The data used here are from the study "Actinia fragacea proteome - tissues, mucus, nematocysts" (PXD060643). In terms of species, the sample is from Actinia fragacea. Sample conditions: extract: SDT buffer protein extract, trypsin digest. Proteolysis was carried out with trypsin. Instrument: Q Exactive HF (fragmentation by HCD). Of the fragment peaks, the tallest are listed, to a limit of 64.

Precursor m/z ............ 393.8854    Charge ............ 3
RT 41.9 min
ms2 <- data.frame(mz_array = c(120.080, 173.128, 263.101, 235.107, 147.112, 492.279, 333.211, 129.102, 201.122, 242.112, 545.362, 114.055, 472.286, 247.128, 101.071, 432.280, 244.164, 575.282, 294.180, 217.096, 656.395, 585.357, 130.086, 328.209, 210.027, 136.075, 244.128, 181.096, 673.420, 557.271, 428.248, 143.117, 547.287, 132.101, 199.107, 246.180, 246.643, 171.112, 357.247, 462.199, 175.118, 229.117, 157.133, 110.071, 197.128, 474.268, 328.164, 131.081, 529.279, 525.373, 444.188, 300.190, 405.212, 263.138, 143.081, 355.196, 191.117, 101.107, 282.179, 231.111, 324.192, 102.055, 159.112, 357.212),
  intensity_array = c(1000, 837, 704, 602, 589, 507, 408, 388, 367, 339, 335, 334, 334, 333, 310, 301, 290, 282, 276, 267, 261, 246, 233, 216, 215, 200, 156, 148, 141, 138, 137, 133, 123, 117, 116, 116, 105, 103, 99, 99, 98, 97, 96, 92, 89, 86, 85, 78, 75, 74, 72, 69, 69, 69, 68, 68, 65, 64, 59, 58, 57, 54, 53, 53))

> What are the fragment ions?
{"120.080": "immonium F", "147.112": "y1+", "492.279": "y4+", "129.102": "y1-H2O+", "114.055": "b2-NH3++", "575.282": "b5+", "294.180": "y2+", "130.086": "y1-NH3+", "244.128": "b2+", "557.271": "b5-H2O+", "547.287": "a5+", "246.643": "y4++", "462.199": "b4+", "474.268": "y4-H2O+", "444.188": "b4-H2O+", "101.107": "a1+"}

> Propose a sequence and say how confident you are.
KDMSIIPTFK
How sure: high
Alternative assignments: none

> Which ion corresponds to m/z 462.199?
m/z 462.199: b4+, the first 4 residues (KDMS), charge 1+.

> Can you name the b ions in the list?
b2, b4 and b5.